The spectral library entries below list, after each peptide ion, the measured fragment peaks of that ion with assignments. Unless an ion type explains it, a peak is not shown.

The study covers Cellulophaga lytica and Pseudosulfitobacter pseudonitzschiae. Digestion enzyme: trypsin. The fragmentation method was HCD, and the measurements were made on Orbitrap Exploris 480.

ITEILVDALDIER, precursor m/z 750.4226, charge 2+
102.055[443] [imm. E],
175.119[1063] [y1],
187.144[1859] [a2],
197.129[3118] [b2-H2O],
203.102[308] [internal TE-CO],
213.087[293] [internal TE-H2O],
213.161[264] [internal LV],
215.139[2301] [b2],
227.177[731] [internal IL],
231.098[1068] [internal TE],
243.136[732] [internal EI],
300.157[381] [internal DAL],
304.162[489] [y2],
326.171[5767] [b3-H2O],
326.246[238] [internal ILV],
338.207[343] [internal EIL-H2O],
344.182[6050] [b3],
356.219[595] [internal EIL],
417.246[1688] [y3],
429.271[1516] [a4],
439.255[906] [b4-H2O],
457.266[3777] [b4],
532.274[1249] [y4],
542.356[461] [a5],
552.341[368] [b5-H2O],
570.353[714] [b5],
645.359[1329] [y5],
716.395[3372] [y6],
814.395[279] [y7-NH3],
831.421[8398] [y7],
930.490[10000] [y8],
1043.574[8462] [y9],
1156.660[2788] [y10],
1285.701[2001] [y11],
1386.746[737] [y12]
How sure: very strong